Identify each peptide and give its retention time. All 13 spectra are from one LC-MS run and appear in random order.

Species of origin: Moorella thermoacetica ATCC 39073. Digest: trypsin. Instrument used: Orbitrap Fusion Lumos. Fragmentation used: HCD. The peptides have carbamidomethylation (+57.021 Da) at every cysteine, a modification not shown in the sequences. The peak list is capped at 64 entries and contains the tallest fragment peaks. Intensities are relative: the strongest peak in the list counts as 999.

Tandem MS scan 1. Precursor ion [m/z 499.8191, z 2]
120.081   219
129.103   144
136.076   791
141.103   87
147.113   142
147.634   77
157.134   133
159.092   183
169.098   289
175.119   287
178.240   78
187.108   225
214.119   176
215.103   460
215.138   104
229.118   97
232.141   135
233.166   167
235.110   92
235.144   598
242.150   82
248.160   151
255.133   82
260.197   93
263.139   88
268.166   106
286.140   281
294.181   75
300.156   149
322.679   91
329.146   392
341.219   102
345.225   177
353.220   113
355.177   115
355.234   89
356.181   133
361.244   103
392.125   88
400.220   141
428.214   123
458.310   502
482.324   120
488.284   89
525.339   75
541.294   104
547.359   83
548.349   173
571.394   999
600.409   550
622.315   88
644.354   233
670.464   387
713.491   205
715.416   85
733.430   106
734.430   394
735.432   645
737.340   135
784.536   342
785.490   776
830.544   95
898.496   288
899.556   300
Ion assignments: 129.103 y1-H2O | 147.113 y1 | 187.108 a2 | 215.103 b2 | 260.197 y2 | 286.140 b3 | 600.409 y6 | 713.491 y7 | 784.536 y8 | 899.556 y9
Putative peptide: VDAIVAAVIK - highly likely
Looks chimeric with: GGVDVIIIGR, charge 2, m/z 499.80; its peaks: 175.119 y1 | 214.119 b3 | 232.141 y2 | 329.146 b4 | 345.225 y3 | 428.214 b5 | 458.310 y4 | 571.394 y5 | 670.464 y6 | 785.490 y7
Retention time: 62.0 min

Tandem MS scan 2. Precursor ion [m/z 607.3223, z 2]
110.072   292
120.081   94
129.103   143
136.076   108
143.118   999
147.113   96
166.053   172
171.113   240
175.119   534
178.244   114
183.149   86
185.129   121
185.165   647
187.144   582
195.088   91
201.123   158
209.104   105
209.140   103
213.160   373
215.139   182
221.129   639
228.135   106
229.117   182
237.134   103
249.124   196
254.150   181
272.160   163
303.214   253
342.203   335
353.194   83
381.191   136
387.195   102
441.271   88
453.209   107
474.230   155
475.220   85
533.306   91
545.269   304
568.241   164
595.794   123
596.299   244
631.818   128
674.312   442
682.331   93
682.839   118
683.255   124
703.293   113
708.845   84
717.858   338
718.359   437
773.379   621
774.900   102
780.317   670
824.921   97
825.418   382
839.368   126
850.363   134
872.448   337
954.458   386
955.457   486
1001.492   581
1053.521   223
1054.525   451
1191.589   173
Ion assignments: 175.119 y1 | 185.165 a2 | 213.160 b2 | 342.203 b3 | 387.195 y3 | 441.271 b4 | 474.230 y4 | 545.269 y5 | 674.312 y6 | 773.379 y7 | 872.448 y8 | 1001.492 y9
Putative peptide: LVEVVEASPDR - highly likely
Looks chimeric with: GITIATAHVEYETEKR, charge 3, m/z 606.65; its peaks: 171.113 b2 | 272.160 b3 | 303.214 y2 | 533.306 y4 | 954.458 y7 | 1053.521 y8
Retention time: 35.2 min

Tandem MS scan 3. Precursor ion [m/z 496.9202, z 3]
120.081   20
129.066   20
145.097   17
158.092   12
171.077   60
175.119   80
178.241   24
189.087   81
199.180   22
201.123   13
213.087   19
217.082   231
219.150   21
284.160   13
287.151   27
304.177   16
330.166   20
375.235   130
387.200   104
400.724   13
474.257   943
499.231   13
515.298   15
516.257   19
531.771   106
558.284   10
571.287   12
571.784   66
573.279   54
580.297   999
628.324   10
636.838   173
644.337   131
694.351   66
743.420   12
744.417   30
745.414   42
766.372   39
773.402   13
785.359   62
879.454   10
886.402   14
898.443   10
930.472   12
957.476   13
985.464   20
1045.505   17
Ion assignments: 120.081 immonium F | 158.092 y1-NH3 | 175.119 y1 | 189.087 a2 | 201.123 internal-TV | 213.087 internal-PD | 217.082 b2 | 304.177 internal-FR | 330.166 b3 | 375.235 y3 | 387.200 y10^3+ | 400.724 y7^2+ | 474.257 y8^2+ | 516.257 internal-PDFR | 531.771 y9^2+ | 571.287 y10-H2O^2+ | 571.784 y10-NH3^2+ | 580.297 y10^2+ | 628.324 y11-NH3^2+ | 636.838 y11^2+ | 644.337 y6 | 694.351 y12^2+ | 930.472 y8-NH3 | 1045.505 y9-NH3
Putative peptide: TDIPDFRPGDTVR - almost certain
Retention time: 51.2 min

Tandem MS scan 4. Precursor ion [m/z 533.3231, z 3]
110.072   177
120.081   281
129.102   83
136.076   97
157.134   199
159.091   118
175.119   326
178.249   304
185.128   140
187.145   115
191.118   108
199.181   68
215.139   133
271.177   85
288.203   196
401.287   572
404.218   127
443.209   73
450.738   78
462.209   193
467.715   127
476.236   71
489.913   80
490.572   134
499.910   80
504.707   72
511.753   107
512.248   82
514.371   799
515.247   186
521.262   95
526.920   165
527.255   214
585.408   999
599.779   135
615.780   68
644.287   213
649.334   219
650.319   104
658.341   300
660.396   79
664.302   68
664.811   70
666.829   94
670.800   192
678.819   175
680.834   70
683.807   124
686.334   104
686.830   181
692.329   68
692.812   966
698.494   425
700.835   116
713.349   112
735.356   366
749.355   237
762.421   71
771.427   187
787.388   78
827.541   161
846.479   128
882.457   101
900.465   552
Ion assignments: 157.134 internal-AL-CO | 175.119 y1 | 185.128 internal-AL | 187.145 a2 | 215.139 b2 | 271.177 y2-NH3 | 288.203 y2 | 401.287 y3 | 450.738 b8^2+ | 514.371 y4 | 585.408 y5 | 658.341 b6 | 698.494 y6 | 771.427 b7 | 827.541 y7 | 882.457 b8-H2O | 900.465 b8
Putative peptide: LTDKEALELAIILR - almost certain
Retention time: 94.4 min

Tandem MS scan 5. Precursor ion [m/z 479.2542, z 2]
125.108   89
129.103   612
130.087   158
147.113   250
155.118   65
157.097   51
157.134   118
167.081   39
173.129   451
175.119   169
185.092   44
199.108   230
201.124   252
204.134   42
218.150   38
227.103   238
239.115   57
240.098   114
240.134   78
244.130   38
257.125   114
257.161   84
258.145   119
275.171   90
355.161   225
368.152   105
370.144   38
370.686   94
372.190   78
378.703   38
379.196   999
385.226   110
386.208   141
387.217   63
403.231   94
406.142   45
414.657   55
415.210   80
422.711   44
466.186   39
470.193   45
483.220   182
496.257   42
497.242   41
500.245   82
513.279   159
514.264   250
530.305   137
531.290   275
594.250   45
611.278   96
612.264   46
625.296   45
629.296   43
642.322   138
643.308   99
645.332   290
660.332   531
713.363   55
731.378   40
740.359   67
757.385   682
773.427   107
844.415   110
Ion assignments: 129.103 y1-H2O | 130.087 y1-NH3 | 147.113 y1 | 157.097 internal-SP-CO | 167.081 internal-SP-H2O | 173.129 a2 | 185.092 internal-SP | 199.108 internal-PE-CO | 201.124 b2 | 227.103 internal-PE | 257.125 internal-QQ | 257.161 y2-H2O | 258.145 y2-NH3 | 275.171 y2 | 355.161 internal-PEQ | 370.686 y6-NH3^2+ | 379.196 y6^2+ | 386.208 y3-NH3 | 403.231 y3 | 422.711 y7^2+ | 483.220 internal-PEQQ | 513.279 y4-H2O | 514.264 y4-NH3 | 531.290 y4 | 611.278 internal-PEQQQ | 642.322 y5-H2O | 643.308 y5-NH3 | 660.332 y5 | 740.359 y6-NH3 | 757.385 y6 | 844.415 y7
Putative peptide: LSPEQQQK - almost certain
Retention time: 10.7 min

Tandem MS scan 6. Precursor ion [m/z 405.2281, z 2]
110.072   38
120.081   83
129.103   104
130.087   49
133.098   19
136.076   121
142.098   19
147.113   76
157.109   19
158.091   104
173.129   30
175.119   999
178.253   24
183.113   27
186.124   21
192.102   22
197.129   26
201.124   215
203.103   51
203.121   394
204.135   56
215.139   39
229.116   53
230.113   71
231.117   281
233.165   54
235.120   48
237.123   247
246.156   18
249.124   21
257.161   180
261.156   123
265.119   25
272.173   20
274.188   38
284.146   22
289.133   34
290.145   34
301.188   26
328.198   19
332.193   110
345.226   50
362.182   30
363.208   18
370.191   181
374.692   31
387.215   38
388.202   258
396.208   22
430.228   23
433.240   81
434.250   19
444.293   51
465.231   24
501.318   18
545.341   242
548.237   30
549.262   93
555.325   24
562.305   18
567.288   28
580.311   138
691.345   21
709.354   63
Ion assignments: 136.076 immonium Y | 157.109 y1-H2O | 158.091 y1-NH3 | 175.119 y1 | 237.123 a2 | 246.156 y2 | 265.119 b2 | 328.198 y3-NH3 | 345.226 y3 | 444.293 y4 | 465.231 b4 | 545.341 y5
Putative peptide: TYTVVAR - almost certain
Retention time: 18.6 min

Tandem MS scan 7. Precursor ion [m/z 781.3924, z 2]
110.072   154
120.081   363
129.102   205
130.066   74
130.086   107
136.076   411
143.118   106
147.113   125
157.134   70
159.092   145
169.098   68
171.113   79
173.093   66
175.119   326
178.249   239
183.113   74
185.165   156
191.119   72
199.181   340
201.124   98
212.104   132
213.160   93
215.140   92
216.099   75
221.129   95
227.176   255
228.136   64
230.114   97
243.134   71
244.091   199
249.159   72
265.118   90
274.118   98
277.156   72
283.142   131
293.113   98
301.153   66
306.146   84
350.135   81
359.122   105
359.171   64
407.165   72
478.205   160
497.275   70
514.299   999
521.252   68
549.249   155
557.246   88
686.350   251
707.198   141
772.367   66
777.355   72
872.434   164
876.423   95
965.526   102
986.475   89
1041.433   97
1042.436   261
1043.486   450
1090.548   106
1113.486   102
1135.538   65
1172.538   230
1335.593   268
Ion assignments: 136.076 immonium Y | 159.092 immonium W | 175.119 y1 | 199.181 a2 | 215.140 internal-LE-CO | 227.176 b2 | 243.134 internal-LE | 249.159 internal-LY-CO | 265.118 internal-YE-CO | 277.156 internal-LY | 293.113 internal-YE | 350.135 internal-YEG | 497.275 y4-NH3 | 514.299 y4 | 686.350 y6 | 772.367 p-H2O^2+ | 872.434 y7 | 876.423 b7 | 986.475 y8 | 1043.486 y9 | 1172.538 y10 | 1335.593 y11
Putative peptide: LLYEGNWGDPLER - highly likely
Retention time: 87.6 min

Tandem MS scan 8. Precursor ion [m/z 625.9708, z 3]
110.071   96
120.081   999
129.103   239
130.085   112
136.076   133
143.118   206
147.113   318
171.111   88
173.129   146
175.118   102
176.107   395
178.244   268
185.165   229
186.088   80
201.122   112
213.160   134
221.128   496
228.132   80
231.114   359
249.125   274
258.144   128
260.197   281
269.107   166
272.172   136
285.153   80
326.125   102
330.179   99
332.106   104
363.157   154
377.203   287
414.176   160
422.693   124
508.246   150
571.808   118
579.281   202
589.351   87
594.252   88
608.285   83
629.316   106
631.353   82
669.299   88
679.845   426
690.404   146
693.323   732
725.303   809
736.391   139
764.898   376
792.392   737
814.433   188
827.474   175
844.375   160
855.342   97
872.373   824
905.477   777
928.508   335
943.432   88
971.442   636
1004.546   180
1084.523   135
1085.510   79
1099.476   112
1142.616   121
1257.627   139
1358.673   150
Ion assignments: 110.071 immonium H | 120.081 immonium F | 129.103 y1-H2O | 130.085 y1-NH3 | 143.118 internal-GL-CO | 147.113 y1 | 171.111 internal-GL | 185.165 internal-VL-CO | 186.088 internal-NA | 213.160 internal-VL | 258.144 y2-H2O | 269.107 b2 | 285.153 internal-LGN | 326.125 b3 | 363.157 b7^2+ | 377.203 y3 | 508.246 y4 | 579.281 y5 | 693.323 y6 | 725.303 b7 | 792.392 y7 | 844.375 a8 | 855.342 b8-NH3 | 872.373 b8 | 905.477 y8 | 971.442 b9 | 1004.546 y9 | 1084.523 b10
Putative peptide: MHGLGNDFVLVNAMTEK - highly likely
Looks chimeric with: FTVGITDDVTHTSLEIK, charge 3, m/z 626.00; its peaks: 249.125 b2 | 260.197 y2 | 690.404 y6 | 928.508 y8 | 1257.627 y11 | 1358.673 y12
Retention time: 80.3 min

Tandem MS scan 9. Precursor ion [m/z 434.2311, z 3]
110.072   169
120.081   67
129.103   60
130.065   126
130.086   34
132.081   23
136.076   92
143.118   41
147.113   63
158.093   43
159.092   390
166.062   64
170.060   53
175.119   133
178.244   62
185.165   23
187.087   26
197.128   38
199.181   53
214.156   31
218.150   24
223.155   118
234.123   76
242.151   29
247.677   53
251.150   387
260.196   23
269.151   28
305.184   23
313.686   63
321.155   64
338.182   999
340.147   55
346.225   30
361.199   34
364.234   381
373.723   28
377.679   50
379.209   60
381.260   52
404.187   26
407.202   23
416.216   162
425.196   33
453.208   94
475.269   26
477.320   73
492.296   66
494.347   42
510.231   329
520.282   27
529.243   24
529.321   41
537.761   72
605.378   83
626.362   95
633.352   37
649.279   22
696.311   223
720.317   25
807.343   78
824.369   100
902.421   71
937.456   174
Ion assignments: 110.072 immonium H | 136.076 immonium Y | 158.093 y1-NH3 | 159.092 immonium W | 175.119 y1 | 199.181 a2 | 214.156 internal-LQ-CO | 223.155 internal-LH-CO | 242.151 internal-LQ | 251.150 internal-LH | 321.155 y2-NH3 | 338.182 y2 | 340.147 y5-NH3^2+ | 346.225 b3-H2O | 364.234 b3 | 379.209 internal-HLQ | 453.208 y3 | 477.320 b4 | 492.296 internal-LHLQ | 510.231 y4 | 529.243 y8-NH3^2+ | 537.761 y8^2+ | 605.378 b5 | 696.311 y5 | 807.343 y6-NH3 | 824.369 y6 | 937.456 y7
Putative peptide: ILHLQWGDYR - almost certain
Retention time: 65.4 min

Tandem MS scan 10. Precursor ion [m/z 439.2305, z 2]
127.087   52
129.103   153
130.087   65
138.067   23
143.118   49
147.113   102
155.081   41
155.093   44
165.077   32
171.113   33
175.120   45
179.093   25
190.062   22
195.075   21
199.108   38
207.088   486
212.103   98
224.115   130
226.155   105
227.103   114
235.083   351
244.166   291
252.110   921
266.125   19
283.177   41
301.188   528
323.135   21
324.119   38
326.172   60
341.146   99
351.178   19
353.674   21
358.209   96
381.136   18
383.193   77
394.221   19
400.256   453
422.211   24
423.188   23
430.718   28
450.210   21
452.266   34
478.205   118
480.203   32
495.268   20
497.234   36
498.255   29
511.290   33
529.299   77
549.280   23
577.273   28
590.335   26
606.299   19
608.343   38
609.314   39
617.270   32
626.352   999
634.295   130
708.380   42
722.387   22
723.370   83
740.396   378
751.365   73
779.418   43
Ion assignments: 127.087 internal-GP-CO | 129.103 y1-H2O | 130.087 y1-NH3 | 147.113 y1 | 155.081 internal-GP | 199.108 internal-PE-CO | 212.103 internal-NP | 224.115 a2 | 226.155 y2-H2O | 227.103 internal-PE | 235.083 b2-NH3 | 244.166 y2 | 252.110 b2 | 283.177 y3-H2O | 301.188 y3 | 323.135 internal-NPE-H2O | 326.172 internal-PEV | 341.146 internal-NPE | 383.193 internal-PEVG | 400.256 y4 | 430.718 p-NH3^2+ | 450.210 a4 | 478.205 b4 | 511.290 y5-H2O | 529.299 y5 | 549.280 a5 | 577.273 b5 | 606.299 a6 | 608.343 y6-H2O | 617.270 b6-NH3 | 626.352 y6 | 634.295 b6 | 722.387 y7-H2O | 723.370 y7-NH3 | 740.396 y7
Putative peptide: HNPEVGPK - almost certain
Looks chimeric with: VAVNHPGGK, charge 2, m/z 439.75; its peaks: 171.113 b2 | 358.209 y4 | 495.268 y5 | 609.314 y6 | 708.380 y7 | 779.418 y8
Retention time: 10.3 min

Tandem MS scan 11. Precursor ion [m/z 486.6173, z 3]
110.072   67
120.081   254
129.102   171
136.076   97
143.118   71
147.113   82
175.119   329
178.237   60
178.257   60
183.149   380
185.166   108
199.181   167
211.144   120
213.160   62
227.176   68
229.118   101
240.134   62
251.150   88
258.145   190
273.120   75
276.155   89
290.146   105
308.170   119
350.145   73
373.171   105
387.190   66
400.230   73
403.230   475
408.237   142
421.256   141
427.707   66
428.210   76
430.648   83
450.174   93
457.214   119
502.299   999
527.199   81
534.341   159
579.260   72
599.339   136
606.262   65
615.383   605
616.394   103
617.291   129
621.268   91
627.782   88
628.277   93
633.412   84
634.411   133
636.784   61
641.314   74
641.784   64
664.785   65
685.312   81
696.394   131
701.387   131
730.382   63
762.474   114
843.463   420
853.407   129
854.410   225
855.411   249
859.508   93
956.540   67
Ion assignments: 120.081 immonium F | 175.119 y1 | 185.166 internal-IV-CO | 199.181 a2 | 213.160 internal-IV | 227.176 b2 | 229.118 internal-LD | 240.134 internal-KE-H2O | 258.145 internal-KE | 273.120 y2-NH3 | 290.146 y2 | 373.171 internal-KED | 403.230 y3 | 502.299 y4 | 599.339 b5 | 615.383 y5 | 696.394 b6 | 843.463 b7 | 859.508 y7 | 956.540 b8
Putative peptide: ILKEDPFIVLDR - almost certain
Retention time: 74.7 min

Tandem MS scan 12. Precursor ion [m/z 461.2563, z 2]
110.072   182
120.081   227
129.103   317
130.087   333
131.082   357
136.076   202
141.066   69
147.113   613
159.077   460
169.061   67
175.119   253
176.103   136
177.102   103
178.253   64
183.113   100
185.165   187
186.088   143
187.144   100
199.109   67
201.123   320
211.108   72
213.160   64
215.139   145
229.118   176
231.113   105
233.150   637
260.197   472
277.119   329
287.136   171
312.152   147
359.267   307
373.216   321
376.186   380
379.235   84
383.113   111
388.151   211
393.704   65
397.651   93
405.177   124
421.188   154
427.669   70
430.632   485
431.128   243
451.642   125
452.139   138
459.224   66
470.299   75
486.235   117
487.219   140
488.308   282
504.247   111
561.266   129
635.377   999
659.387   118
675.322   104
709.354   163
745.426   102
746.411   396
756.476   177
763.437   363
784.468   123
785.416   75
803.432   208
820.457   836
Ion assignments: 120.081 immonium F | 129.103 y1-H2O | 130.087 y1-NH3 | 131.082 a2 | 141.066 b2-H2O | 147.113 y1 | 159.077 b2 | 185.165 internal-VI-CO | 186.088 internal-GQ | 201.123 internal-EV-CO | 211.108 internal-EV-H2O | 213.160 internal-VI | 229.118 internal-EV | 260.197 y2 | 277.119 internal-FE | 287.136 b3 | 359.267 y3 | 373.216 y6-H2O^2+ | 376.186 internal-FEV | 405.177 internal-QFE | 470.299 y4-H2O | 488.308 y4 | 504.247 internal-QFEV | 635.377 y5 | 745.426 y6-H2O | 746.411 y6-NH3 | 763.437 y6 | 803.432 y7-NH3 | 820.457 y7
Putative peptide: TGQFEVIK - almost certain
Retention time: 34.4 min

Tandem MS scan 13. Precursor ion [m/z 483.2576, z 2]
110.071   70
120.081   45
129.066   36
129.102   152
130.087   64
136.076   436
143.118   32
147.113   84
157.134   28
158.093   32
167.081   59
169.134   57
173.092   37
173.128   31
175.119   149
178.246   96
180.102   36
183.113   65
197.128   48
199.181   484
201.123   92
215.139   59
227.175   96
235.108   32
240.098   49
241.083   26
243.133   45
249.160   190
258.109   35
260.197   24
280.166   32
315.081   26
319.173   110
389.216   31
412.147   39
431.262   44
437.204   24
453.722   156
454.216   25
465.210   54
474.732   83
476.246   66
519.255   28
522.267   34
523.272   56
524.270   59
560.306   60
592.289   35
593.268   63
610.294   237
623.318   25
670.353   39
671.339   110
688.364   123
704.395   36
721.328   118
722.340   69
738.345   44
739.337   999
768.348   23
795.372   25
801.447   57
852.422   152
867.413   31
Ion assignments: 136.076 immonium Y | 158.093 y1-NH3 | 175.119 y1 | 199.181 a2 | 215.139 internal-IE-CO | 227.175 b2 | 240.098 internal-EQ-H2O | 243.133 internal-IE | 258.109 internal-EQ | 319.173 y3 | 465.210 y4-NH3 | 592.289 y5-H2O | 593.268 y5-NH3 | 610.294 y5 | 721.328 y6-H2O | 739.337 y6 | 852.422 y7
Putative peptide: LIEQYGSR - almost certain
Looks chimeric with: EVDFSGANK, charge 2, m/z 483.73; its peaks: 147.113 y1 | 389.216 y4 | 476.246 y5 | 623.318 y6 | 738.345 y7
Retention time: 22.5 min